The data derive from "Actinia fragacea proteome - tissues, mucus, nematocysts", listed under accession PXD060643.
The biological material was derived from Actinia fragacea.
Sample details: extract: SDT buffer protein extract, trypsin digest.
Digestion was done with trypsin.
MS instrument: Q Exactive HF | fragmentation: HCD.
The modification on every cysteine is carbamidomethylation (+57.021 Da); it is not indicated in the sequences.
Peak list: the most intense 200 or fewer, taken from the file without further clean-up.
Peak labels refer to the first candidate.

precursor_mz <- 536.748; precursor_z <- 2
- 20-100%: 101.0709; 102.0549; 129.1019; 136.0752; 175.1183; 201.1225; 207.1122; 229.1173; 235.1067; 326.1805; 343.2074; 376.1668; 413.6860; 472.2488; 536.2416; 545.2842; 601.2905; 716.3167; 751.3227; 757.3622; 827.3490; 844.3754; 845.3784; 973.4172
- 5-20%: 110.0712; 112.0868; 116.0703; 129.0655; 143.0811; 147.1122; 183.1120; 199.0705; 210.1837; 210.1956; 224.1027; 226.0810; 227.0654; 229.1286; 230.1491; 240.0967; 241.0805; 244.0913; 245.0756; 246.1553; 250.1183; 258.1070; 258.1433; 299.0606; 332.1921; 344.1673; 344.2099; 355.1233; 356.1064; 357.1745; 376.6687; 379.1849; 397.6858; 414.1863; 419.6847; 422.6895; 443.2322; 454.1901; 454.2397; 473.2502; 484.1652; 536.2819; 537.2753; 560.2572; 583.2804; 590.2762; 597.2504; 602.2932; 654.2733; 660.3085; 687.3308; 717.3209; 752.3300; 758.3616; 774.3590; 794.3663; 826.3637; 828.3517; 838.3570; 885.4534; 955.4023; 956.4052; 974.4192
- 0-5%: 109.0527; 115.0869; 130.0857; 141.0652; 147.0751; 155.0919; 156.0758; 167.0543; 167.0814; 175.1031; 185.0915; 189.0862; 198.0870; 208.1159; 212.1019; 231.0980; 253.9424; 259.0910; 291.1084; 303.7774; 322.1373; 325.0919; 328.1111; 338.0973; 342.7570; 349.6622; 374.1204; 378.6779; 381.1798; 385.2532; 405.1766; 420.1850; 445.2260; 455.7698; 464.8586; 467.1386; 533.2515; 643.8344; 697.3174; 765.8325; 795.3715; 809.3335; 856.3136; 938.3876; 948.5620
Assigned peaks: 175.1183 [y1 +R]; 246.1553 [y2 +A]; 343.2074 [y3 +P]; 472.2488 [y4 +E]; 601.2905 [y5 +E]; 716.3167 [y6 +D]; 844.3754 [y7 +Q]; 422.6895 [y7++]; 973.4172 [y8 +E]; 229.1173 [b2 +VE]; 357.1745 [b3 +Q]; 229.1286 [y2-NH3]; 326.1805 [y3-NH3]; 454.2397 [y4-H2O]; 583.2804 [y5-H2O]; 826.3637 [y7-H2O]; 413.6860 [y7-H2O++]; 955.4023 [y8-H2O]; 454.1901 [b4-H2O]; 809.3335 [b7-H2O]; 201.1225 [a2]; 227.0654 [internal DE-H2O]; 231.0980 [internal EE-CO]; 240.0967 [internal EQ-H2O]; 241.0805 [internal EE-H2O]; 244.0913 [internal QD]; 245.0756 [internal DE]; 258.1070 [internal EQ]; 259.0910 [internal EE]; 356.1064 [internal DEE-H2O]; 374.1204 [internal DEE]; 101.0709 [imm(Q)]; 102.0549 [imm(E)]; 112.0868 [imm(R-NH3)]; 344.2099 [y3 isotope]; 414.1863 [y7-H2O++ isotope]; 473.2502 [y4 isotope]; 602.2932 [y5 isotope]; 717.3209 [y6 isotope]; 845.3784 [y7 isotope]; 956.4052 [y8-H2O isotope]; 974.4192 [y8 isotope]
Hits: {"VEQDEEPAR": "99%"}
Chemical formula: C43H69N13O19; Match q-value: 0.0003; Measured neutral mass: 1071.481 Da; Peptide ends: one end was not made by the enzyme; Order not shown by the fragments: none